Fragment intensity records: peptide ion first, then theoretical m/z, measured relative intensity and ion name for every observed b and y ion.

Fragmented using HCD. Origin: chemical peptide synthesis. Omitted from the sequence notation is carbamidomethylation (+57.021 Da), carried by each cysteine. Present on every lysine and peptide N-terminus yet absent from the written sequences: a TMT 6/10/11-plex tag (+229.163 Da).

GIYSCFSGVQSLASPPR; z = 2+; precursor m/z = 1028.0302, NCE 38
| 175.119 | 30 | y(1)
| 272.172 | 8 | y(2)
| 287.192 | 100 | b(1)
| 369.224 | 75 | y(3)
| 400.276 | 86 | b(2)
| 456.257 | 27 | y(4)
| 527.294 | 17 | y(5)
| 563.339 | 61 | b(3)
| 640.378 | 10 | y(6)
| 650.371 | 33 | b(4)
| 727.410 | 11 | y(7)
| 810.402 | 31 | b(5)
| 855.468 | 16 | y(8)
| 954.537 | 7 | y(9)
| 957.470 | 22 | b(6)
| 1011.558 | 18 | y(10)
| 1044.502 | 18 | b(7)
| 1098.590 | 25 | y(11)
| 1101.524 | 30 | b(8)
| 1200.592 | 24 | b(9)
| 1245.659 | 15 | y(12)
| 1328.651 | 7 | b(10)
| 1405.689 | 12 | y(13)
| 1415.683 | 7 | b(11)
| 1492.721 | 18 | y(14)
| 1528.767 | 4 | b(12)
| 1655.785 | 18 | y(15)
| 1686.836 | 3 | b(14)

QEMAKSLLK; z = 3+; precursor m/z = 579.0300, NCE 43
| 358.229 | 56 | b(1)
| 376.276 | 100 | y(1)
| 487.271 | 58 | b(2)
| 489.360 | 49 | y(2)
| 523.807 | 14 | b(5)++
| 523.871 | 7 | y(5)++
| 559.389 | 10 | y(6)++
| 567.323 | 27 | b(6)++
| 602.444 | 21 | y(3)
| 618.312 | 32 | b(3)
| 623.865 | 21 | b(7)++
| 624.909 | 15 | y(7)++
| 680.407 | 11 | b(8)++
| 689.349 | 12 | b(4)
| 689.476 | 36 | y(4)

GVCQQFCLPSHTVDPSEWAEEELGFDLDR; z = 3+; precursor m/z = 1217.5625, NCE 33
| 175.119 | 18 | y(1)
| 287.192 | 3 | b(1)
| 290.146 | 3 | y(2)
| 386.260 | 6 | b(2)
| 403.230 | 19 | y(3)
| 518.257 | 6 | y(4)
| 546.291 | 5 | b(3)
| 674.349 | 7 | b(4)
| 722.347 | 13 | y(6)
| 772.371 | 18 | b(11)++
| 802.408 | 17 | b(5)
| 822.895 | 29 | b(12)++
| 835.431 | 12 | y(7)
| 872.429 | 8 | b(13)++
| 896.905 | 2 | y(15)++
| 929.943 | 100 | b(14)++
| 949.476 | 13 | b(6)
| 964.473 | 7 | y(8)
| 1086.506 | 7 | b(17)++
| 1093.516 | 7 | y(9)
| 1109.507 | 22 | b(7)
| 1123.006 | 5 | y(19)++
| 1179.546 | 3 | b(18)++
| 1215.048 | 8 | y(21)++
| 1222.591 | 40 | b(8)
| 1279.586 | 3 | b(20)++
| 1293.596 | 8 | y(11)
| 1406.676 | 8 | b(10)
| 1479.675 | 5 | y(12)
| 1792.802 | 15 | y(15)

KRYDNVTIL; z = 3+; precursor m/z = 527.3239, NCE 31
| 132.102 | 11 | y(1)
| 245.186 | 7 | y(2)
| 511.313 | 17 | b(4)++
| 568.335 | 16 | b(5)++
| 617.869 | 29 | b(6)++
| 668.393 | 100 | b(7)++
| 724.935 | 21 | b(8)++

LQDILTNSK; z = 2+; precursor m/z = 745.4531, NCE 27
| 343.254 | 50 | b(1)
| 376.276 | 17 | y(1)
| 471.313 | 17 | b(2)
| 577.351 | 17 | y(3)
| 586.340 | 100 | b(3)
| 678.398 | 33 | y(4)
| 699.424 | 33 | b(4)
| 791.482 | 33 | y(5)
| 812.508 | 17 | b(5)
| 904.567 | 67 | y(6)
| 1147.652 | 17 | y(8)